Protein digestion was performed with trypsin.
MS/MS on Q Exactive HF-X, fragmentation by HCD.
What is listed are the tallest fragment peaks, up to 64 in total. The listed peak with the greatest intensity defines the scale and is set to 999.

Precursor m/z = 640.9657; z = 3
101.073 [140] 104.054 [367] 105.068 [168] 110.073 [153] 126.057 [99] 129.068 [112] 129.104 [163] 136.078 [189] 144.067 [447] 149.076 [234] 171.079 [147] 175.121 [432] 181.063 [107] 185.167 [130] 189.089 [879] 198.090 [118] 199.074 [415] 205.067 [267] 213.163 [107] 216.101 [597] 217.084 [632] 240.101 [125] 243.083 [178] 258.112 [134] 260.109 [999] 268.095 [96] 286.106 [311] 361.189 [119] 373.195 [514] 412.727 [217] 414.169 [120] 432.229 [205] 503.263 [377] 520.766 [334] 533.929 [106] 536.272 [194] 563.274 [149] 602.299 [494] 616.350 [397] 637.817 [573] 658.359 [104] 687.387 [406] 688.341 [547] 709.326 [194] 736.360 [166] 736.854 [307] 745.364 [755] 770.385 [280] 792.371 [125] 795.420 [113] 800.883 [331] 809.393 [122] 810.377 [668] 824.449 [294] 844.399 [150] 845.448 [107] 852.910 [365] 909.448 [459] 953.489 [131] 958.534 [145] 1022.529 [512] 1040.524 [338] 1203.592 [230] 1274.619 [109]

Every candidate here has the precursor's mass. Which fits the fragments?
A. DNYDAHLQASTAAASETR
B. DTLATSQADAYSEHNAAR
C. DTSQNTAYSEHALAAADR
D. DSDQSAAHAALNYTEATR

Candidate C, DTSQNTAYSEHALAAADR.

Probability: 0.90
Ions assigned: a2+ (189.089); y14++ (745.364); b2+ (217.084); internal-SQ (216.101); y12++ (637.817); y13++ (688.341); y11++ (602.299); y1+ (175.121); b2-H2O+ (199.074); y7+ (687.387); y6+ (616.350); y5+ (503.263); y16++ (852.910); y10+ (1040.524); y10++ (520.766); y15-NH3++ (800.883); b3-H2O+ (286.106); y14-NH3++ (736.854); y8+ (824.449); y11+ (1203.592); y8++ (412.727); y4+ (432.229); Y immonium (136.078); y14-H2O++ (736.360); H immonium (110.073); y16-NH3++ (844.399); Q immonium (101.073); internal-AAD (258.112); y9+ (953.489); y15++ (809.393); b4-H2O+ (414.169); y3+ (361.189); internal-SQ-H2O (198.090); y12+ (1274.619)